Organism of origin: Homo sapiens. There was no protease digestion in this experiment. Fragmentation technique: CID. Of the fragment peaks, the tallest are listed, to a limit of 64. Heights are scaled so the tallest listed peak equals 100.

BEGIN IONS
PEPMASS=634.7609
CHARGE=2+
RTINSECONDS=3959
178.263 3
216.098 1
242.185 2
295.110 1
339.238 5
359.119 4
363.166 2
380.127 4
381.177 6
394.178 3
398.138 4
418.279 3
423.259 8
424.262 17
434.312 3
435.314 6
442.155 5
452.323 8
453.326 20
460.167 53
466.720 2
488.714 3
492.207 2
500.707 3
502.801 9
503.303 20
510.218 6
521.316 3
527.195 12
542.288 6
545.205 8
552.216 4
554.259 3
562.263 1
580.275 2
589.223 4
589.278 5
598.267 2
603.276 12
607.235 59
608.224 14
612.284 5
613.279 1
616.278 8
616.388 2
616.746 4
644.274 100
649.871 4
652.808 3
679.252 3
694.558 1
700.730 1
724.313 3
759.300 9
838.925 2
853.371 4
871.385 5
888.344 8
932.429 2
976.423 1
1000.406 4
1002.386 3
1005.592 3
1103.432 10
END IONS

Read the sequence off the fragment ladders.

The precursor at m/z 634.7609 with charge 2+ has a neutral mass of 1267.507 Da.

The y ions, taken from the C-terminus, build up from water plus a proton (19.018):
y? 381.177: +362.159 = residues left unassigned
y? 510.218: +129.041 = E
y? 724.313: +214.095 = a gap consistent with D + V
y? 871.385: +147.072 = F
Taking the last y ion from MH+ leaves 397.13 = residues left unassigned

Stepping through the b ions from the N-terminus, beginning from a proton (1.007):
b? 398.138: +397.131 = residues left unassigned
b? 545.205: +147.067 = F
b? 644.274: +99.069 = V
b? 759.300: +115.026 = D
b? 888.344: +129.044 = E
b? 1002.386: +114.042 = N
b? 1103.432: +101.046 = T
Last b ion to MH+ minus water: 147.07 = F

Reading, N- to C-terminus: {397.131}FVDENTF (unresolved stretches are given as masses).

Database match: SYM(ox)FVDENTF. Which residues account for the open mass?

SYM(ox) accounts for the 397.131 gap (calc. 397.131).
Whole peptide: calculated 1267.507 Da, measured 1267.507.

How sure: 99%
Assignments: internal NT at 216.098; internal M(ox)F at 295.110; internal DEN at 359.119; y3-18 at 363.166; b3-18 at 380.127; y3 at 381.177; internal M(ox)FV at 394.178; b3 at 398.138; internal DENT at 460.167; y4-18 at 492.207; y4 at 510.218; b4-18 at 527.195; b4 at 545.205; b5-64 at 580.275; y5-18 at 607.235; y5-17 at 608.224; a5 at 616.278; b5 at 644.274; y6 at 724.313; b6 at 759.300; y7-18 at 853.371; y7 at 871.385; b7 at 888.344; y8-18 at 1000.406; b8 at 1002.386; b9 at 1103.432